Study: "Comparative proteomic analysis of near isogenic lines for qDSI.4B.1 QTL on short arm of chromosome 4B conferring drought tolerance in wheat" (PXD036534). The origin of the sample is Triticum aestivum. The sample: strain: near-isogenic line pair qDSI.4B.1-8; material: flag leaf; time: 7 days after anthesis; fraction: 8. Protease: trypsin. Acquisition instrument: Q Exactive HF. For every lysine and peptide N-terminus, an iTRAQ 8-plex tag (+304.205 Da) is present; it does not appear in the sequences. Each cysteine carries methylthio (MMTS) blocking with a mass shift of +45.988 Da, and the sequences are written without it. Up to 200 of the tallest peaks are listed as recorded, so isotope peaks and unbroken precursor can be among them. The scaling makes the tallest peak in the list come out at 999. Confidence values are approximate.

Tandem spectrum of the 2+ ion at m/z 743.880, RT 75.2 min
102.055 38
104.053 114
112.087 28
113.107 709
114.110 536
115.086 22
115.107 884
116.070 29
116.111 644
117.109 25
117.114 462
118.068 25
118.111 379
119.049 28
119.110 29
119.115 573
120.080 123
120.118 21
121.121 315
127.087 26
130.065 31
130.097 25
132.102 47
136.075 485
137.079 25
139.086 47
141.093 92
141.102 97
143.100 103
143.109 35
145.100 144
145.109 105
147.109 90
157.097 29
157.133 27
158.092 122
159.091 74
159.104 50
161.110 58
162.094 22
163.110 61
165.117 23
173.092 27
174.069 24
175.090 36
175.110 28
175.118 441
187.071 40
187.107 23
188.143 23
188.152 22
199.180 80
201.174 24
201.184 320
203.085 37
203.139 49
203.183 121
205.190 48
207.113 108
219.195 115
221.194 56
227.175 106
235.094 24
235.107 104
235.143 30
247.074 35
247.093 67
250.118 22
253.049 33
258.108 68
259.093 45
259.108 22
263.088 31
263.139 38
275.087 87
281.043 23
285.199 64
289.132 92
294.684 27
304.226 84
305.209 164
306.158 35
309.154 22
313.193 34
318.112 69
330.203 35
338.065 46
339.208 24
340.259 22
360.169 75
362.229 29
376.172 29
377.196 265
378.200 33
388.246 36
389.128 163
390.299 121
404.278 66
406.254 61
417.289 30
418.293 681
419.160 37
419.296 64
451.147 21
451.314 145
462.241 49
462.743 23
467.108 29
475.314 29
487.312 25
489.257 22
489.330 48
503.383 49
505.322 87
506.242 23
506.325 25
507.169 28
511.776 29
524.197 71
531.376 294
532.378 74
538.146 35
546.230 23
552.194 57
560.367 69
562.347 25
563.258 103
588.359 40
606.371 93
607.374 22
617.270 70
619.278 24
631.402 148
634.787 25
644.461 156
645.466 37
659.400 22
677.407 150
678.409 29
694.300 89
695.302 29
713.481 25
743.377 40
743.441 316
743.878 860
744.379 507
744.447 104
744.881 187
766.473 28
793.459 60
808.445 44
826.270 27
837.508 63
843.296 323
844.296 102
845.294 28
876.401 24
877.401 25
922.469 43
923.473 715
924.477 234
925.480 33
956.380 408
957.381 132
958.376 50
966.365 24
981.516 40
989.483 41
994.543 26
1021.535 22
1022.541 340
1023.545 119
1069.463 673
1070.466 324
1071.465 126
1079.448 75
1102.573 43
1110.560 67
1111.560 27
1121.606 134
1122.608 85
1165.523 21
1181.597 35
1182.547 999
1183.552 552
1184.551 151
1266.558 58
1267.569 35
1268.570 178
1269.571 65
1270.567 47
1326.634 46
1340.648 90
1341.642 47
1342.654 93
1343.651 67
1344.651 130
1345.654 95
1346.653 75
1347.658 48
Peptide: LLICMGEAMR
Certainty: confident, 99%
Modified residues: only the fixed ones
Molecular formula: C55[13C]7H111N16[15N]O16S4
Explained intensity: 51%
Bond coverage: 9 of 9
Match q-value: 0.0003
Precursor neutral mass: 1485.745 Da
Residues whose order the peaks leave open: none
Annotation:
mz,ion
102.055,immonium E
104.053,immonium M
112.087,immonium R-NH3
113.107,tag reporter
114.110,tag reporter
115.107,tag reporter
116.111,tag reporter
117.109,tag reporter
117.114,tag reporter
118.111,tag reporter
119.110,tag reporter
119.115,tag reporter
120.118,tag reporter
121.121,tag reporter
158.092,y1-NH3
175.118,y1
258.108,int(GEA)
259.108,int(GEA) M+1
289.132,y2-NH3
306.158,y2
318.112,int(MGE)
338.065,int(CMG)
360.169,y3-NH3
376.172,int(LIC)
377.196,y3
378.200,y3 M+1
390.299,a1
418.293,b1
419.296,b1 M+1
451.147,int(ICMG)
467.108,int(CMGE)
503.383,a2
506.242,y4
531.376,b2
532.378,b2 M+1
546.230,y5-NH3
563.258,y5
644.461,b3
645.466,b3 M+1
694.300,y6
695.302,y6 M+1
743.878,prec++
744.379,prec++ M+1
744.881,prec++ M+2
793.459,b4
826.270,y7-NH3
843.296,y7
844.296,y7 M+1
845.294,y7 M+2
956.380,y8
957.381,y8 M+1
958.376,y8 M+2
981.516,b6
1069.463,y9
1070.466,y9 M+1
1071.465,y9 M+2
1110.560,b7
1111.560,b7 M+1
1181.597,b8